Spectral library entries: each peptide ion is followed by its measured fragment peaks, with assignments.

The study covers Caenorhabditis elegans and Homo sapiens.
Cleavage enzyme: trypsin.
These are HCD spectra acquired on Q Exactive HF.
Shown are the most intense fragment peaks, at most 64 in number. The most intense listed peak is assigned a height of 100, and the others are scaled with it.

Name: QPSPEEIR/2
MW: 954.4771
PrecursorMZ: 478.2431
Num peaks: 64
70.065 61 immonium P
72.081 21
74.060 10
83.060 7
84.044 21 immonium E-H2O
84.081 27
86.096 100 immonium L/I
88.039 6
101.071 10 a1
102.055 25 immonium E
110.071 35
116.070 5
120.080 6
129.065 5
129.102 28
130.086 14
133.043 4
134.060 5
136.076 30
141.103 5
143.118 5
147.113 25
152.070 58
157.097 7
157.133 7
158.093 6 y1-NH3
175.119 45 y1
179.048 9
180.113 14
181.097 13
183.112 7
185.092 6
187.145 16
197.128 10
208.108 36 b2-H2O
209.092 13 b2-NH3
215.139 5
218.081 31
227.103 9
231.095 4
235.108 7
236.090 4
251.149 7
260.197 5
281.113 37
288.202 39 y2
303.177 18
303.639 8
309.107 21
322.179 5
417.245 10 y3
432.220 9
452.260 5
460.242 5
469.239 6 parent-H2O²⁺
528.279 5 y4-H2O
533.266 23
546.286 12 y4
643.339 17 y5
646.353 33
647.348 11
650.270 5 b6-H2O
730.367 21 y6
775.391 7
Estimated probability: 0.99

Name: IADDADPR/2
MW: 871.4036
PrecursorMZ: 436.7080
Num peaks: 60
69.070 3
70.065 9 immonium P
72.081 7
75.055 1
84.044 2
84.081 5
86.079 1
86.084 1
86.096 100 immonium L/I
86.111 1
87.055 4
88.039 2 immonium D
102.055 2
104.052 1
110.071 2
112.087 1 immonium R-NH3
120.080 1
129.102 3
130.086 2
136.075 2
140.081 1
141.065 1
141.102 4
147.112 3
157.118 1
157.133 44 a2
158.092 3 y1-NH3
159.076 1 int. AD-CO
169.061 2
169.097 5
169.133 2
175.119 14 y1
185.128 14 b2
186.087 1
187.071 2 int. AD
201.122 1
217.136 1
231.061 2 int. DD
232.140 2
246.156 5
254.158 1 y2-H2O
255.144 4 y2-NH3
272.137 2
272.171 68 y2
272.205 1
284.088 1
299.171 1
300.154 1 b3
302.099 3 int. ADD
303.636 2
361.219 2
375.198 2
417.124 1 int. DDAD
458.234 2 y4
460.286 2
504.241 3
533.229 1
575.277 4
672.292 1
689.326 4
Estimated probability: 0.95

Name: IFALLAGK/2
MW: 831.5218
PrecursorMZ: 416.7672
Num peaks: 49
64.697 1
65.827 1
69.070 4
70.065 10
72.081 22
74.060 2
84.081 4 immonium K-NH3
85.451 1
86.091 2
86.096 100 immonium L/I
88.039 1
97.987 1
110.071 2
120.080 28 immonium F
129.102 5 y1-H2O
130.086 2 y1-NH3
136.075 2
147.112 7 y1
157.133 3 int. AL-CO
171.149 8
175.118 3
183.050 1
183.924 1
185.128 4 int. AL
199.108 1
201.122 2
204.134 8 y2
219.113 3 int. FA
221.330 3
227.175 2 int. LL
233.164 23 a2
260.198 2
261.160 6 b2
263.103 3
275.171 13 y3
298.139 2
298.213 6 int. ALL
303.659 6
327.884 1
329.399 2
332.197 4 b3
335.064 1
376.187 2
388.256 7 y4
501.346 2
572.377 7 y6
573.372 3
719.448 2 y7
774.143 1
Estimated probability: 0.90

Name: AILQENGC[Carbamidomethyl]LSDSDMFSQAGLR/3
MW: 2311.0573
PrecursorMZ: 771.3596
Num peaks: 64
159.091 7
169.133 5
171.113 5 int. GL
173.128 8 int. LS-CO
175.070 5 int. SD-CO
175.119 24 y1
185.128 31 b2
185.164 55
197.128 5
201.123 5 int. LS
203.065 15 int. SD
207.112 6
213.159 18
242.150 21 int. LQ
244.092 7 int. EN
246.126 6
251.122 6
254.148 5
262.139 7
270.181 5
288.203 7 y2
294.183 5
298.212 9 b3
300.082 5
303.654 21
345.225 27 y3
371.192 5 int. LQE
375.226 7
387.113 6
405.123 10 int. SDSD
416.260 32 y4
426.270 6 b4
429.168 5
443.136 5
527.296 6 y5-NH3
538.283 13 b5-NH3
542.253 5
544.323 22 y5
555.315 6 b5
614.326 6 y6-NH3
631.351 100 y6
653.313 14
726.376 6 b7
761.396 7 y7-NH3
778.421 79 y7
811.404 5
816.377 17
886.411 7 b8
904.481 5
909.460 28 y8
929.450 7
1024.484 19 y9
1044.477 17
1074.452 9
1111.515 16 y10
1173.522 12
1226.537 14 y11
1227.520 6
1274.567 5
1295.583 6
1313.575 23 y12
1314.611 7
1331.594 42
1403.599 5 b13
Estimated probability: 0.99

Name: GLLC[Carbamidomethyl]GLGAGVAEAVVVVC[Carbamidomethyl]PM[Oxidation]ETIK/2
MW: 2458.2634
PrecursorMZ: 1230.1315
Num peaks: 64
204.085 22
228.135 14 int. GLG
235.086 16
239.175 17
274.121 17
284.196 19 b3
303.639 89
331.144 33 int. LC[Carbamidomethyl]G
341.219 21
352.255 15
353.218 18
374.137 27 int. PM[Oxidation]E
388.163 24 int. C[Carbamidomethyl]GLG
444.222 16 b4
457.174 17
473.253 27 y4-NH3
475.183 16 int. PM[Oxidation]ET
497.283 21
501.247 31 b5
569.314 22
584.296 21
586.338 33 a6
596.289 17
611.292 14
614.325 29 b6
629.318 15
670.375 69 y6-CH4SO
714.380 18
724.380 21 b8-H2O
725.402 16
734.371 98 y6
781.401 19 y14²⁺
796.421 16
813.383 18
830.402 63 y7-CH4SO
880.468 28 b10-H2O
893.453 28
894.405 100 y7
898.472 15 b10
929.475 34 y8-CH4SO
993.474 60 y8
994.493 20
995.653 15
1028.546 39 y9-CH4SO
1092.542 66 y9
1127.611 43 y10-CH4SO
1191.613 75 y10
1192.598 28
1226.686 22 y11-CH4SO
1290.682 27 y11
1291.652 17
1292.684 18
1297.714 33 y12-CH4SO
1361.701 30 y12
1426.734 27
1490.765 24 y13
1497.790 66 y14-CH4SO
1554.584 22
1561.801 67 y14
1653.870 39
1717.849 30
1781.932 20
1845.935 26 y18
1846.910 20
Estimated probability: 0.99